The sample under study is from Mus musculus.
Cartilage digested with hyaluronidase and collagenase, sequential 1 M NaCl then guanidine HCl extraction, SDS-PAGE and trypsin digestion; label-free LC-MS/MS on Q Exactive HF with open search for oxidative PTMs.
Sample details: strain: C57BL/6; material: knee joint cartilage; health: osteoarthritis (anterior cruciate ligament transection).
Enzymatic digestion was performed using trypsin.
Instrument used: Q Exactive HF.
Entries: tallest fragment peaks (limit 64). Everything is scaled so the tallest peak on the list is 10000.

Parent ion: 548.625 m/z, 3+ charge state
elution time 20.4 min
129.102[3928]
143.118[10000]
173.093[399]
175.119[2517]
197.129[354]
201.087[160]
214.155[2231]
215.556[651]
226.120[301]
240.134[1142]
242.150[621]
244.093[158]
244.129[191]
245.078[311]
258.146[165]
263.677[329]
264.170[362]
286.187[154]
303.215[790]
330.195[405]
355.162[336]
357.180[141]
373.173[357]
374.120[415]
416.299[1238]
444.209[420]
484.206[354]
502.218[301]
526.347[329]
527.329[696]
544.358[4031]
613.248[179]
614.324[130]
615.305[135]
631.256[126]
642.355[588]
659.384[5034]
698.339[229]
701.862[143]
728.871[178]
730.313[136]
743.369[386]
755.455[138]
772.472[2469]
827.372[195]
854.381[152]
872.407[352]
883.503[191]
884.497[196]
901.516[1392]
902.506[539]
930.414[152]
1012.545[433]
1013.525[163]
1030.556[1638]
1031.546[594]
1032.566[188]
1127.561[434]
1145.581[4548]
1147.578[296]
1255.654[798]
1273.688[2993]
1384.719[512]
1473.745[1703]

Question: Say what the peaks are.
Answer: 175.119 (y1), 303.215 (y2), 416.299 (y3), 544.358 (y4), 659.384 (y5), 330.195 (y5²⁺), 772.472 (y6), 901.516 (y7), 1030.556 (y8), 1145.581 (y9), 1273.688 (y10), 701.862 (y11²⁺), 1473.745 (y12), 242.150 (b2), 614.324 (b5), 743.369 (b6), 872.407 (b7), 286.187 (y2-NH3), 526.347 (y4-H2O), 527.329 (y4-NH3), 264.170 (y4-NH3²⁺), 642.355 (y5-NH3), 883.503 (y7-H2O), 884.497 (y7-NH3), 1012.545 (y8-H2O), 1013.525 (y8-NH3), 1127.561 (y9-H2O), 1255.654 (y10-H2O), 1384.719 (y11-H2O), 728.871 (y12-NH3²⁺), 854.381 (b7-H2O), 143.118 (a1), 214.155 (a2), 173.093 (internal-AE-CO), 201.087 (internal-AE), 240.134 (internal-EK-H2O), 244.093 (internal-DQ), 244.129 (internal-KD), 245.078 (internal-DE), 258.146 (internal-EK), 355.162 (internal-EKD-H2O), 357.180 (internal-IDQ), 373.173 (internal-EKD), 374.120 (internal-DEE), 444.209 (internal-AEKD), 502.218 (internal-EKDE)

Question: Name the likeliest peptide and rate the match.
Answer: [+57.0215]-IAEKDEEIDQLKR
Probability correct: 90%